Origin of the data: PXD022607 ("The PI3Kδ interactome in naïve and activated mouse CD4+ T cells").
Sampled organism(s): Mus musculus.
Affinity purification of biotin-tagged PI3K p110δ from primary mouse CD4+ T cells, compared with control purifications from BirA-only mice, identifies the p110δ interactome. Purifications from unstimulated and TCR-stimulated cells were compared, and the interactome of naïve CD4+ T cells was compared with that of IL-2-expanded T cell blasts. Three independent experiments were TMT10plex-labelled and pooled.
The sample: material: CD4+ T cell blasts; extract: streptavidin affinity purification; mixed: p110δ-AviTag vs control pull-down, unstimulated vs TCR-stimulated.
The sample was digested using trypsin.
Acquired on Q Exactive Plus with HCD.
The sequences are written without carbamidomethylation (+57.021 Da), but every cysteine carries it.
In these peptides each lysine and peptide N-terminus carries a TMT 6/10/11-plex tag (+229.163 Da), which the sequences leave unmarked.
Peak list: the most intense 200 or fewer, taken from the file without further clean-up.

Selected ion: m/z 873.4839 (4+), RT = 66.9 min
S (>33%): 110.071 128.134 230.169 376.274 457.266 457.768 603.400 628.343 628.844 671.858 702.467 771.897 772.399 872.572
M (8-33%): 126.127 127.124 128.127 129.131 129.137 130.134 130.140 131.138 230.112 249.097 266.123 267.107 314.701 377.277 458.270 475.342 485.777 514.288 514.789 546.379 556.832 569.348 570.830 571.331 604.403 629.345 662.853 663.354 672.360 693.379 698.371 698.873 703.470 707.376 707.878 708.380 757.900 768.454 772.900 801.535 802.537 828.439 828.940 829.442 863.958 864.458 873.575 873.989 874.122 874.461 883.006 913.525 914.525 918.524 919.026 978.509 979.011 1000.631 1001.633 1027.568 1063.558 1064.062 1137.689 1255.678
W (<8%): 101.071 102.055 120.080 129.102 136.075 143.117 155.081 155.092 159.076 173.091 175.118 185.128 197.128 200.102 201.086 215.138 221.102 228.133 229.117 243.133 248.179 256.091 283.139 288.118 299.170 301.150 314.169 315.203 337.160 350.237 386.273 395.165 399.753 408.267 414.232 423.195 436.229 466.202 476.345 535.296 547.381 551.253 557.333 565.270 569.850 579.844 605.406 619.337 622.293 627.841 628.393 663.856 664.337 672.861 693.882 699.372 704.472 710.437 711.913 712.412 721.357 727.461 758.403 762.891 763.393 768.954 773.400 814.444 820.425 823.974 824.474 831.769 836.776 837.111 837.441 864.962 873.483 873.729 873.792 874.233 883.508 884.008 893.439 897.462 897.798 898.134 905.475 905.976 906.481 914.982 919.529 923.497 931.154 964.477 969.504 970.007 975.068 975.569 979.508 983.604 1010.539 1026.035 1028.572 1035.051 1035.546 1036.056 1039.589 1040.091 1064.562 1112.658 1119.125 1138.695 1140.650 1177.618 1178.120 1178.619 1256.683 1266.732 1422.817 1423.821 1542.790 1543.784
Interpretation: RLEVADGGLDSAELATQLGVEHQAVVGAVK
Probability correct: 99%
Close rivals: none found
PTMs: only the fixed ones
Calculated monoisotopic mass: 3489.9197 Da
Error: -3.8 ppm
Matched intensity: 88%
Peak annotations: {"101.071": "Q immonium", "102.055": "E immonium", "110.071": "H immonium", "126.127": "tag reporter", "127.124": "tag reporter", "128.127": "tag reporter", "128.134": "tag reporter", "129.131": "tag reporter", "129.137": "tag reporter", "130.134": "tag reporter", "130.140": "tag reporter", "131.138": "tag reporter", "155.081": "internal-AT-18", "159.076": "internal-SA", "173.091": "internal-AT", "185.128": "internal-LA", "200.102": "internal-QA", "201.086": "internal-AE", "215.138": "internal-LE-28", "228.133": "internal-GGL", "229.117": "internal-EV", "230.112": "internal-TQ", "230.169": "tag ion", "243.133": "internal-LE", "249.097": "internal-EH-18", "266.123": "internal-HQ", "267.107": "internal-EH", "283.139": "internal-ATQ-18", "288.118": "internal-SAE", "299.170": "internal-QLG", "301.150": "internal-ATQ", "314.169": "internal-AEL", "314.701": "b3^2", "315.203": "b3^2 13C", "337.160": "internal-HQA", "376.274": "y1", "377.277": "y1 13C", "386.273": "b1", "395.165": "internal-EHQ", "399.753": "b5^2", "414.232": "internal-LATQ", "423.195": "internal-GVEH", "436.229": "internal-HQAV", "457.266": "b6^2", "457.768": "b6^2 13C", "458.270": "b6^2 13C2", "466.202": "internal-EHQA", "475.342": "y2", "476.345": "y2 13C", "485.777": "b7^2", "514.288": "b8^2", "514.789": "b8^2 13C", "546.379": "y3", "547.381": "y3 13C", "569.348": "y9^2", "569.850": "y9^2 13C", "570.830": "b9^2", "571.331": "b9^2 13C", "603.400": "y4", "604.403": "y4 13C", "605.406": "y4 13C2", "619.337": "b10-18^2", "628.343": "b10^2", "628.393": "b3", "628.844": "b10^2 13C", "629.345": "b10^2 13C2", "662.853": "b11-18^2", "663.354": "b11-18^2 13C", "663.856": "b11-18^2 13C2", "671.858": "b11^2", "672.360": "b11^2 13C", "672.861": "b11^2 13C2", "698.371": "b12-18^2", "698.873": "b12-18^2 13C", "699.372": "b12-18^2 13C2", "702.467": "y5", "703.470": "y5 13C", "704.472": "y5 13C2", "707.376": "b12^2", "707.878": "b12^2 13C", "708.380": "b12^2 13C2", "710.437": "b4-17", "711.913": "y12^2", "712.412": "y12^2 13C", "727.461": "b4", "762.891": "b13-18^2", "763.393": "b13-18^2 13C", "768.454": "y13^2", "768.954": "y13^2 13C", "771.897": "b13^2", "772.399": "b13^2 13C", "772.900": "b13^2 13C2", "773.400": "b13^2 13C3", "801.535": "y6", "802.537": "y6 13C", "823.974": "y14-17^2", "824.474": "y14-17^2 13C", "828.439": "b14^2", "828.940": "b14^2 13C", "829.442": "b14^2 13C2", "863.958": "b15^2", "864.458": "b15^2 13C", "864.962": "b15^2 13C2", "873.483": "p^4", "873.729": "p^4 13C", "883.006": "y15^2", "883.508": "y15^2 13C", "884.008": "y15^2 13C2", "897.462": "b24^3", "897.798": "b24^3 13C", "898.134": "b24^3 13C2", "905.475": "b16-18^2", "905.976": "b16-18^2 13C", "906.481": "b16-18^2 13C2", "913.525": "b6", "914.525": "b6 13C", "918.524": "y16^2", "919.026": "y16^2 13C", "919.529": "y16^2 13C2", "969.504": "b17-18^2", "970.007": "b17-18^2 13C", "975.068": "y17^2", "975.569": "y17^2 13C", "978.509": "b17^2", "979.011": "b17^2 13C", "979.508": "b17^2 13C2", "983.604": "y8-17", "1000.631": "y8", "1001.633": "y8 13C", "1010.539": "b8-17", "1027.568": "b8", "1028.572": "b8 13C", "1035.051": "b18^2", "1035.546": "b18^2 13C", "1036.056": "b18^2 13C2", "1039.589": "y18^2", "1040.091": "y18^2 13C", "1063.558": "b19^2", "1064.062": "b19^2 13C", "1064.562": "b19^2 13C2", "1112.658": "a9", "1137.689": "y9", "1138.695": "y9 13C", "1140.650": "b9", "1177.618": "b21^2", "1178.120": "b21^2 13C", "1178.619": "b21^2 13C2", "1255.678": "b10", "1256.683": "b10 13C", "1266.732": "y10", "1422.817": "y12", "1423.821": "y12 13C", "1542.790": "b13", "1543.784": "b13 13C"}